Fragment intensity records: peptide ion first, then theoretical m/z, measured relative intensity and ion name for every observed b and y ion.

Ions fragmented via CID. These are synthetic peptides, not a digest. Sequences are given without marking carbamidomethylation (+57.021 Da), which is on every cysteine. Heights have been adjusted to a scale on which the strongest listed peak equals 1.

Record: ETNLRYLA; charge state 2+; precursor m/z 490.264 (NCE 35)
203.139, 0.12 [y2]
231.098, 0.04 [b2]
345.140, 0.01 [b3]
366.202, 0.43 [y3]
375.219, 0.06 [y6^2+]
389.198, 0.04 [b6^2+]
425.743, 0.04 [y7^2+]
445.740, 1.00 [b7^2+]
458.225, 0.07 [b4]
522.303, 0.42 [y4]
614.326, 0.09 [b5]
635.388, 0.07 [y5]
749.430, 0.14 [y6]
777.389, 0.12 [b6]
890.473, 0.04 [b7]

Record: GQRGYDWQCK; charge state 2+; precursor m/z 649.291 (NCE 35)
307.143, 0.21 [y2]
342.188, 0.05 [b3]
432.193, 0.02 [b7^2+]
435.202, 0.02 [y3]
478.700, 0.02 [y7^2+]
496.223, 0.05 [b8^2+]
556.751, 0.02 [y8^2+]
562.273, 0.08 [b5]
576.238, 0.07 [b9^2+]
621.281, 0.79 [y4]
677.300, 1.00 [b6]
736.308, 0.05 [y5]
863.379, 0.16 [b7]
956.393, 0.09 [y7]
991.438, 0.38 [b8]
1151.469, 0.11 [b9]

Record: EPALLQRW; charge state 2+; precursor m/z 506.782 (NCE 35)
205.097, 0.11 [y1]
298.140, 0.02 [b3]
358.216, 0.02 [y5^2+]
361.198, 0.44 [y2]
393.735, 1.00 [y6^2+]
404.737, 0.02 [b7^2+]
411.224, 0.02 [b4]
442.261, 0.02 [y7^2+]
489.257, 0.93 [y3]
524.308, 0.01 [b5]
602.341, 0.72 [y4]
715.425, 0.08 [y5]
786.462, 0.03 [y6]
808.468, 0.03 [b7]

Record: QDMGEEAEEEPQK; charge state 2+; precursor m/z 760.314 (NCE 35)
244.093, 0.09 [b2]
275.171, 0.02 [y2]
372.224, 0.98 [y3]
375.133, 0.14 [b3]
432.155, 0.02 [b4]
501.267, 0.78 [y4]
544.741, 0.06 [y9^2+]
561.197, 0.11 [b5]
573.251, 0.10 [y10^2+]
630.309, 0.74 [y5]
638.772, 0.37 [y11^2+]
690.240, 0.15 [b6]
696.285, 0.04 [y12^2+]
830.389, 1.00 [y7]
890.320, 0.13 [b8]
959.432, 0.99 [y8]
1019.362, 0.28 [b9]
1088.474, 0.14 [y9]
1145.496, 0.55 [y10]
1148.405, 0.48 [b10]
1245.458, 0.01 [b11]
1276.536, 0.33 [y11]
1373.516, 0.07 [b12]
1391.563, 0.03 [y12]

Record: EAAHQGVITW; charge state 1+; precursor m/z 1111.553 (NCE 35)
409.183, 0.07 [b4]
537.242, 0.19 [b5]
594.263, 0.12 [b6]
693.331, 0.68 [b7]
703.377, 0.13 [y6]
806.416, 1.00 [b8]
840.436, 0.25 [y7]
907.463, 0.52 [b9]
911.473, 0.13 [y8]
982.510, 0.07 [y9]

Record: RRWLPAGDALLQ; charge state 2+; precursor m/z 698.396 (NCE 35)
260.160, 0.03 [y2]
313.210, 0.02 [b2]
419.246, 0.01 [b7^2+]
444.282, 0.02 [y4]
476.759, 1.00 [b8^2+]
512.278, 0.06 [b9^2+]
568.820, 0.19 [b10^2+]
612.373, 0.04 [b4]
616.330, 0.03 [y6]
625.362, 0.21 [b11^2+]
784.420, 0.04 [y8]
897.504, 0.01 [y9]
952.511, 0.05 [b8]
1249.716, 0.01 [b11]

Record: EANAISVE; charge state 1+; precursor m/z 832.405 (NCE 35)
315.130, 0.05 [b3]
386.167, 0.24 [b4]
447.245, 0.10 [y4]
499.251, 1.00 [b5]
518.282, 0.03 [y5]
586.283, 0.27 [b6]
632.325, 0.08 [y6]
685.352, 0.60 [b7]

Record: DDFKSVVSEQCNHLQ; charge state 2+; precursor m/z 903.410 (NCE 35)
378.130, 0.03 [b3]
396.200, 0.01 [b7^2+]
397.219, 0.03 [y3]
506.225, 0.03 [b4]
511.262, 0.03 [y4]
557.751, 0.05 [y9^2+]
593.257, 0.07 [b5]
648.282, 0.02 [b11^2+]
671.293, 0.09 [y5]
692.325, 0.12 [b6]
705.304, 0.01 [b12^2+]
714.849, 0.20 [y12^2+]
773.833, 0.28 [b13^2+]
788.383, 1.00 [y13^2+]
791.393, 0.22 [b7]
799.352, 0.13 [y6]
830.375, 0.55 [b14^2+]
845.896, 0.25 [y14^2+]
878.425, 0.03 [b8]
928.394, 0.12 [y7]
1007.468, 0.07 [b9]
1015.426, 0.98 [y8]
1114.495, 0.59 [y9]
1135.527, 0.04 [b10]
1213.563, 0.20 [y10]
1295.557, 0.02 [b11]
1300.595, 0.41 [y11]
1409.600, 0.04 [b12]
1546.659, 0.04 [b13]

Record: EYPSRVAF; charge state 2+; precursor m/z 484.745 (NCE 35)
166.086, 0.51 [y1]
237.123, 0.12 [y2]
246.650, 0.10 [y4^2+]
293.113, 0.21 [b2]
336.192, 0.06 [y3]
338.692, 1.00 [y6^2+]
402.206, 0.09 [b7^2+]
420.224, 0.02 [y7^2+]
492.293, 0.04 [y4]
579.325, 0.05 [y5]
633.299, 0.01 [b5]
676.378, 0.59 [y6]
732.367, 0.02 [b6]
803.405, 0.09 [b7]

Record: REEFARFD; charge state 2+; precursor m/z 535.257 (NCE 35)
281.113, 0.12 [y2]
286.151, 0.08 [b2]
317.153, 0.01 [b5^2+]
328.164, 0.01 [y5^2+]
392.685, 0.02 [y6^2+]
395.204, 1.00 [b6^2+]
415.194, 0.21 [b3]
437.214, 0.05 [y3]
457.206, 0.05 [y7^2+]
468.738, 0.33 [b7^2+]
508.251, 0.16 [y4]
562.262, 0.14 [b4]
633.299, 0.29 [b5]
655.320, 0.31 [y5]
784.362, 0.17 [y6]
789.400, 0.02 [b6]
913.405, 0.16 [y7]

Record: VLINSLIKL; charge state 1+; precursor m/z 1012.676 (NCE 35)
326.244, 0.10 [b3]
373.281, 0.04 [y3]
440.287, 0.08 [b4]
486.365, 0.02 [y4]
527.319, 0.65 [b5]
573.397, 0.15 [y5]
640.403, 1.00 [b6]
687.440, 0.31 [y6]
753.487, 0.68 [b7]
800.524, 0.15 [y7]
881.582, 0.91 [b8]
913.608, 0.13 [y8]

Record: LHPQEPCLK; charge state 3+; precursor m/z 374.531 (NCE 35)
147.113, 0.02 [y1]
238.634, 0.04 [b4^2+]
251.150, 0.18 [b2]
259.144, 0.47 [y4^2+]
260.197, 0.04 [y2]
303.156, 1.00 [b5^2+]
351.682, 0.04 [b6^2+]
420.228, 0.04 [y3]
431.697, 0.02 [b7^2+]
436.221, 0.17 [y7^2+]
476.262, 0.17 [b4]
488.239, 0.03 [b8^2+]
504.750, 0.02 [y8^2+]
517.280, 0.97 [y4]
605.304, 0.15 [b5]
646.323, 0.03 [y5]

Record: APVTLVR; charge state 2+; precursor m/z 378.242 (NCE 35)
169.097, 0.17 [b2]
175.119, 0.18 [y1]
244.663, 0.05 [y4^2+]
268.166, 0.13 [b3]
274.187, 0.06 [y2]
294.197, 0.09 [y5^2+]
342.724, 1.00 [y6^2+]
369.213, 0.29 [b4]
387.271, 0.11 [y3]
482.297, 0.03 [b5]
488.319, 0.47 [y4]
581.366, 0.03 [b6]
587.388, 0.46 [y5]
684.440, 0.03 [y6]